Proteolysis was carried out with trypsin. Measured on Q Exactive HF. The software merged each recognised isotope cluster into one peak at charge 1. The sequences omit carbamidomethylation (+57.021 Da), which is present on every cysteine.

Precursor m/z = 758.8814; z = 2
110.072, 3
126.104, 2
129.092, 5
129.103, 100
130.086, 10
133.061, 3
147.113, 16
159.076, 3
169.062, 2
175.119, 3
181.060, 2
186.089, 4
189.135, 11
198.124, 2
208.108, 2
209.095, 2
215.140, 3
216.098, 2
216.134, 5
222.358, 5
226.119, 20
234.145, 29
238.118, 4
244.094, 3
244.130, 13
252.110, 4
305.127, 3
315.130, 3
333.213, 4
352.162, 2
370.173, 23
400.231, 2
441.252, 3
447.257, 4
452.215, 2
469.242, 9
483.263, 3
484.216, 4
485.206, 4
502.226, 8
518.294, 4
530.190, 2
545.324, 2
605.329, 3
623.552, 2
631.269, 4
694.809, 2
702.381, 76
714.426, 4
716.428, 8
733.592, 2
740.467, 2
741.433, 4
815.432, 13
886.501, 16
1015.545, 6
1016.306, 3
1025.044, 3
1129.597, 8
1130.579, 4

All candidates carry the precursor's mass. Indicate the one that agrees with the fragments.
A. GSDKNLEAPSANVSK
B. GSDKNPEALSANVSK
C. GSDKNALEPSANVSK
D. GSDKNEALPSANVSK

D, namely GSDKNEALPSANVSK. b and y ions that find a matching peak: 10 for A, 9 for B, 10 for C and 12 for D.

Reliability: near certain
Peak labels:
129.103,y1-H2O
702.381,y7
234.145,y2
370.173,b4-H2O
147.113,y1
886.501,y9
244.130,internal DK
130.086,y1-NH3
469.242,internal PSANV
1129.597,y11
502.226,b5
1015.545,y10
216.134,y2-H2O
333.213,y3
484.216,b5-H2O
186.089,internal AN
631.269,b6
447.257,y4
518.294,y5
315.130,internal NEA
244.094,internal NE
605.329,y6
159.076,internal SA
216.098,internal NE-CO